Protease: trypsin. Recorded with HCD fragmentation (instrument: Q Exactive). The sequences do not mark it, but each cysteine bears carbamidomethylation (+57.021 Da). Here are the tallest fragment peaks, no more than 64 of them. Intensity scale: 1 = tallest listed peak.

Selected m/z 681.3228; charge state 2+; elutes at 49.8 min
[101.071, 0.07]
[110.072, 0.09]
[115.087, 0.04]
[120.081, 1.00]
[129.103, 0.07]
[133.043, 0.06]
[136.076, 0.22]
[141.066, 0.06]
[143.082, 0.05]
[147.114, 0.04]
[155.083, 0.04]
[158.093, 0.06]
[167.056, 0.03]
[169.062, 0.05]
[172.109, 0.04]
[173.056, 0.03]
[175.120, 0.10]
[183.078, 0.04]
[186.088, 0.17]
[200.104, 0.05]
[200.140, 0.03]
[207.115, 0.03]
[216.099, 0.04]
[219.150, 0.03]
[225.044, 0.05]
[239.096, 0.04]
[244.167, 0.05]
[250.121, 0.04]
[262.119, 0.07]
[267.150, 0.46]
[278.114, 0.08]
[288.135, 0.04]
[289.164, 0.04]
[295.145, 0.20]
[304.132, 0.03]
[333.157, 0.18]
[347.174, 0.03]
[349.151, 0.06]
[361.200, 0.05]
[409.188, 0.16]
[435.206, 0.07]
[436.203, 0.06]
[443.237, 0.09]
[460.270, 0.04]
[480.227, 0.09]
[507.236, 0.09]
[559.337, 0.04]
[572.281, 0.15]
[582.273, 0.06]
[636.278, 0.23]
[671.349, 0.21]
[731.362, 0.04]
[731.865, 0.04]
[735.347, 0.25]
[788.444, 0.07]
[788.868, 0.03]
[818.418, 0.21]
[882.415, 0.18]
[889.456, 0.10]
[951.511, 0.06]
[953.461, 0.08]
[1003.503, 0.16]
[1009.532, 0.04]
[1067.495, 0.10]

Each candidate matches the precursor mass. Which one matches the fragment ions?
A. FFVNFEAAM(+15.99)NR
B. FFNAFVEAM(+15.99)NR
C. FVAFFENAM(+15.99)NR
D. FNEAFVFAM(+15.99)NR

B (FFNAFVEAM(+15.99)NR). b and y ion matches: 6 for A, 12 for B, 4 for C and 5 for D.

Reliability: 90%
Fragment annotation: {"175.120": "y1+", "289.164": "y2+", "436.203": "y3+", "507.236": "y4+", "636.278": "y5+", "735.347": "y6+", "882.415": "y7+", "953.461": "y8+", "1067.495": "y9+", "295.145": "b2+", "409.188": "b3+", "480.227": "b4+", "158.093": "y1-NH3+", "443.237": "y4-CH4SO+", "572.281": "y5-CH4SO+", "671.349": "y6-CH4SO+", "818.418": "y7-CH4SO+", "889.456": "y8-CH4SO+", "1003.503": "y9-CH4SO+", "267.150": "a2+", "186.088": "int NA", "262.119": "int FN", "333.157": "int FNA", "120.081": "imm F"}